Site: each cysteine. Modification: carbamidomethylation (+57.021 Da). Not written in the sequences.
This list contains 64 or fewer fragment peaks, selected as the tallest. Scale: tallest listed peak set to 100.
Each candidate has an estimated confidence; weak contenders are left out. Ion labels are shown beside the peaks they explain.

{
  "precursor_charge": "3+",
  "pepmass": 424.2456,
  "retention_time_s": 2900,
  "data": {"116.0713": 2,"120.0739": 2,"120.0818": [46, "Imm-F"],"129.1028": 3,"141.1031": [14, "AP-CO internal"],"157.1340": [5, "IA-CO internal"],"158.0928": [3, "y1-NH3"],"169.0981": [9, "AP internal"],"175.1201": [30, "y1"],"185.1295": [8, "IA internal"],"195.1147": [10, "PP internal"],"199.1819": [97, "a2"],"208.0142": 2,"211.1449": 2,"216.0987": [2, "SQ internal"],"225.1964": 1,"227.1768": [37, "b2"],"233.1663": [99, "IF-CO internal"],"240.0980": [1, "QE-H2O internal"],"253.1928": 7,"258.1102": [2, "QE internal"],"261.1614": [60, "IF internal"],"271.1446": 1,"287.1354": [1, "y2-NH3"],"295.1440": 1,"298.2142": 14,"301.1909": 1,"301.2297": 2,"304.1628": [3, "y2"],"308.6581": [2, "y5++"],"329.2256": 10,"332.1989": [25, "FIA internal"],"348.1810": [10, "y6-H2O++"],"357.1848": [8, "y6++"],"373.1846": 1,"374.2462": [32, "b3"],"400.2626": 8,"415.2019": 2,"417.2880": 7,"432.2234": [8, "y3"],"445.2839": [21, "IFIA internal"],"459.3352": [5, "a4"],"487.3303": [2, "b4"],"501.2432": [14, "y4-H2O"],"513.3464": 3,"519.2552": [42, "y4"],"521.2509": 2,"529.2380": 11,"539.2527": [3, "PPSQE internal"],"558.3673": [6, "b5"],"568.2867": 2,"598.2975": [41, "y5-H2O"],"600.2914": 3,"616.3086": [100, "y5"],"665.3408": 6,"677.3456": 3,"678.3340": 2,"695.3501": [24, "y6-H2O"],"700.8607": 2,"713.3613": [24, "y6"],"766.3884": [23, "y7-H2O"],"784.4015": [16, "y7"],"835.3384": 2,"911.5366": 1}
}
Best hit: IIFIAPPSQER [0.99]
Mods: none
Formula: C59H95N15O16
Mass error: +5.4 ppm
Taxon: Homo sapiens
Observed mass: 1269.715 Da
Order not shown by the fragments: none

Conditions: Sample source (organism): Homo sapiens. Fragmentation was carried out by HCD.